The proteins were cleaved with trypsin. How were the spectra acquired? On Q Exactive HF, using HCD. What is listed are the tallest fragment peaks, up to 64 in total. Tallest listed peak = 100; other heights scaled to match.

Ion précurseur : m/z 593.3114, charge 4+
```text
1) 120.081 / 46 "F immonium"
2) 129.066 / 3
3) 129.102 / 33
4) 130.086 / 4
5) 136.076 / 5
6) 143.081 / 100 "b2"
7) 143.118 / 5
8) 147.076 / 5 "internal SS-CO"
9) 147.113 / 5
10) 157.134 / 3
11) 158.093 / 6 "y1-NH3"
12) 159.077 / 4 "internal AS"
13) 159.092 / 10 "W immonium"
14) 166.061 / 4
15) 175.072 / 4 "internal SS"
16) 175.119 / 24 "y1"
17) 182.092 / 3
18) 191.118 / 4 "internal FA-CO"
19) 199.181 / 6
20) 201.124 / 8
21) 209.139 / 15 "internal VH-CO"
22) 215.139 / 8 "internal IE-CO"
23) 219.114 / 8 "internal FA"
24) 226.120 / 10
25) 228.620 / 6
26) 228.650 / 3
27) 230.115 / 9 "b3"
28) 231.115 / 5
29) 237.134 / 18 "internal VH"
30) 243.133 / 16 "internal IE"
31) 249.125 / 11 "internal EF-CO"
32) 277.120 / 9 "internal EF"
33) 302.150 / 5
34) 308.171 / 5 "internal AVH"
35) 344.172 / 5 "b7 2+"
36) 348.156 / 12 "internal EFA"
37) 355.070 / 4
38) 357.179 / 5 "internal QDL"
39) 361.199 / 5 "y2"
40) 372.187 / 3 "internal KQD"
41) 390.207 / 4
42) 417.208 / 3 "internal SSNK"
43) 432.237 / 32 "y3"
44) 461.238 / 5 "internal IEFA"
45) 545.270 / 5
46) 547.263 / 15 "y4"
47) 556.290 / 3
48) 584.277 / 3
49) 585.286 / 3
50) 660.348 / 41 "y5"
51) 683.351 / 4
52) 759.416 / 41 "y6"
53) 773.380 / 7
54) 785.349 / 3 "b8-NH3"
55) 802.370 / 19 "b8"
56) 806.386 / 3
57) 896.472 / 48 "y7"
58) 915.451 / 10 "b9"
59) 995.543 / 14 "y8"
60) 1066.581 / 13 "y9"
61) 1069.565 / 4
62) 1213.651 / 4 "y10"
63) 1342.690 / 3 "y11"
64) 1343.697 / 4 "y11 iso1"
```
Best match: AASSNKQDLIEFAVHVLDAWR
ID confidence: 0.99
Formula: C106H164N30O32
Calculated mass: 2369.2128 Da
Intensity explained: 80%
Backbone bonds with an ion: 16 of 20
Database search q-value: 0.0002